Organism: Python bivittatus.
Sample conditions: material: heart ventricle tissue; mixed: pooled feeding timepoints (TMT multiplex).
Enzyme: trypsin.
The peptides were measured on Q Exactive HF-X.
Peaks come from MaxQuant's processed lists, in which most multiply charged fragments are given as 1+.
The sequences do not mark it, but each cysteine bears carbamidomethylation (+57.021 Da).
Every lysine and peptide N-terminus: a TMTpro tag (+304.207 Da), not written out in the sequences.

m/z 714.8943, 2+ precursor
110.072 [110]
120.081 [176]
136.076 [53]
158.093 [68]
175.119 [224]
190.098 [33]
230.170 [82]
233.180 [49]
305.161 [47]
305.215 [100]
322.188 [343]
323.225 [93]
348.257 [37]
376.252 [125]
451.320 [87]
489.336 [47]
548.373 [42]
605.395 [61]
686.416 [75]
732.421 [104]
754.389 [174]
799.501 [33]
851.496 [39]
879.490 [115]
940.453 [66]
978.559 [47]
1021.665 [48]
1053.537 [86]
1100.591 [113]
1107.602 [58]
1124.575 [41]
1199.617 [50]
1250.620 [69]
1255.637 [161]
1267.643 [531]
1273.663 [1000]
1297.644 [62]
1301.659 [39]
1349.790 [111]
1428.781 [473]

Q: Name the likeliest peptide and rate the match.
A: ALGEGFVEFR
Confidence: 0.99

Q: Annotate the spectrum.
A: 175.119 (y1), 322.188 (y2), 754.389 (y6), 940.453 (y8), 1053.537 (y9), 376.252 (b1), 489.336 (b2), 732.421 (b5), 879.490 (b6), 978.559 (b7), 1107.602 (b8), 158.093 (y1-NH3), 305.161 (y2-NH3), 348.257 (a1), 851.496 (a6), 1428.781 (p), 120.081 (imm F), 305.215 (intact tag)

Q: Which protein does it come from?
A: Copine-3 (LOC103058767, A0A9F2Q4K8), residues 465 to 474.